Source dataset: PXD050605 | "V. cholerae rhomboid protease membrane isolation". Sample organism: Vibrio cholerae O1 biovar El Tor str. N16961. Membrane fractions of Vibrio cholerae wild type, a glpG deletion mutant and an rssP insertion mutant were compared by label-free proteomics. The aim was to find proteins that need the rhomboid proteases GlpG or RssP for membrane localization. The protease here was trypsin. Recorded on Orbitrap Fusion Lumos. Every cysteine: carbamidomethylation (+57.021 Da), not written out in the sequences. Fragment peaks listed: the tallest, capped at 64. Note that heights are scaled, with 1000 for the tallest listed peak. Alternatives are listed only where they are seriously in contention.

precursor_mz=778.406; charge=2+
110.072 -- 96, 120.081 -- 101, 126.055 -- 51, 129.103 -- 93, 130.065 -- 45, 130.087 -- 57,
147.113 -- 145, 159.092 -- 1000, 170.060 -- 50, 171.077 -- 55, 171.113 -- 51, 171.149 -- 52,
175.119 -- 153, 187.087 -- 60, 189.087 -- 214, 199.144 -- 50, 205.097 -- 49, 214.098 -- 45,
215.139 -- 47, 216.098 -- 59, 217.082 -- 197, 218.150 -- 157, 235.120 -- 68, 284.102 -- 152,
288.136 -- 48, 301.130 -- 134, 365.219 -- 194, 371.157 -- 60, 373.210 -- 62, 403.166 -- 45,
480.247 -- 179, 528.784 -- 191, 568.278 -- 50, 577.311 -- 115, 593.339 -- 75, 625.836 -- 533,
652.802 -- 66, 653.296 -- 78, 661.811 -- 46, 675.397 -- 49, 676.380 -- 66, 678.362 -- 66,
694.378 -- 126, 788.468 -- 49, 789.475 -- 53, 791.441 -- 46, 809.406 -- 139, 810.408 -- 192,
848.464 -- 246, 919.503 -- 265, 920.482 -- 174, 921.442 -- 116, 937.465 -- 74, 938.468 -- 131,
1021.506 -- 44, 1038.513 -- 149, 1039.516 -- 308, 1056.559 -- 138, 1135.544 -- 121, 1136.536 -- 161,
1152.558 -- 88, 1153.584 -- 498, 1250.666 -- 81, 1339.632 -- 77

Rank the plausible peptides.
  FGTPPHAGLAFGLDR: 99%

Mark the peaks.
110.07 imm H, 120.08 imm F, 175.12 y_1, 187.09 b_2-H2O, 205.10 b_2, 288.14 b_3-H2O, 528.78 y_10++, 577.31 y_11++, 625.84 y_12++, 678.36 y_6, 791.44 y_7, 848.46 y_8, 919.50 y_9, 1056.56 y_10, 1153.58 b_12, 1250.67 y_12
Looks chimeric with: SEWNTQDTLDFAK/2 at m/z 777.86, with 147.11 y_1, 217.08 b_2, 218.15 y_2, 365.22 y_3, 480.25 y_4, 694.38 y_6, 809.41 y_7, 937.47 y_8, 1038.51 y_9, 1152.56 y_10